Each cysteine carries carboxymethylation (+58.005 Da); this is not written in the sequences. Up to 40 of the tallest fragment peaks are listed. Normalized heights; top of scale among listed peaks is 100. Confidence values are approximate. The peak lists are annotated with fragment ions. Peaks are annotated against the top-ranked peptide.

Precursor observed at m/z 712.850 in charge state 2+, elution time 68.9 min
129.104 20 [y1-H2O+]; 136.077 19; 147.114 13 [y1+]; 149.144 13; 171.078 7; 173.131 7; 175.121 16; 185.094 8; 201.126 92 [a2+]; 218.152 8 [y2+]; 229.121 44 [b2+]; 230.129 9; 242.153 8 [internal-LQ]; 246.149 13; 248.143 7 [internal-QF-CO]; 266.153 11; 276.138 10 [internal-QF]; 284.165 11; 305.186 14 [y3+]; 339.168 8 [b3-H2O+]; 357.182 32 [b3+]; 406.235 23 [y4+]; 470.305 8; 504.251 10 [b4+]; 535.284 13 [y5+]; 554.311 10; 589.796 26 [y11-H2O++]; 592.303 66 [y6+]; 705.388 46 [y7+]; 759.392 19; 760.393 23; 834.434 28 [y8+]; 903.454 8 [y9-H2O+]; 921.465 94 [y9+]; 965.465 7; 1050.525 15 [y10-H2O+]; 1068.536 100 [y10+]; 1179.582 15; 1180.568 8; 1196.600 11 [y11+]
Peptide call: DLQFSEIGETSAK - 0.99
Molecular formula: C61H97N15O24
Calculated monoisotopic mass: 1423.6831 Da
Matched intensity: 77%
Cleavages seen: 11 of 12
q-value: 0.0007
Stretches of unproven order: D1-L2

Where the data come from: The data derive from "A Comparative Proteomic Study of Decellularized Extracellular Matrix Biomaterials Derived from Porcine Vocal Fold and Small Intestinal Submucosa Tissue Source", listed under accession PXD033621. The sample analysed here came from Sus scrofa. Conditions of this sample: material: small intestinal submucosa; treatment: decellularized (commercial). Digestion protease: trypsin. The experiment used Orbitrap Fusion as its mass spectrometer.